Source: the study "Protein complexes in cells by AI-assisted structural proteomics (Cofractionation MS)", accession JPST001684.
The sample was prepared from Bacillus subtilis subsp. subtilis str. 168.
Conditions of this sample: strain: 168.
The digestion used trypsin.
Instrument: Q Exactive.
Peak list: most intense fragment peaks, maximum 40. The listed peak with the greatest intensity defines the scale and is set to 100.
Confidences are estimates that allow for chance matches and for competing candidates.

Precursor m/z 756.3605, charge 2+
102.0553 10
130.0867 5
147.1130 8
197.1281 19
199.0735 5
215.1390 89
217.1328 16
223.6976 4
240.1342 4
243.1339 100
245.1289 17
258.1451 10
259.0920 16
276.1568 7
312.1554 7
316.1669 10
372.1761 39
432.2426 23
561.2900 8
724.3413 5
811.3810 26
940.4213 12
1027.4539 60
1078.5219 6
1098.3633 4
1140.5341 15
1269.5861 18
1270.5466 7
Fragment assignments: 102.0553: immonium E, 130.0867: y1-NH3, 147.1130: y1, 215.1390: a2, 243.1339: b2, 258.1451: y2-H2O, 259.0920: int EE, 276.1568: y2, 372.1761: b3, 432.2426: y4, 561.2900: y5, 724.3413: y6, 811.3810: y7, 940.4213: y8, 1027.4539: y9, 1140.5341: y10, 1269.5861: y11
Top hit: LEEISESYEGVEK [near certain]
Modifications: none
Error: +1.7 ppm
Cleavages seen: 10 of 12
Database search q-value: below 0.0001
From protein: Ribonuclease Y (rny, O31774)
Residues: 448-460
Organism: Bacillus subtilis
Measured neutral mass: 1510.706 Da
Residues the ladder does not order: L1-E2, G10-V11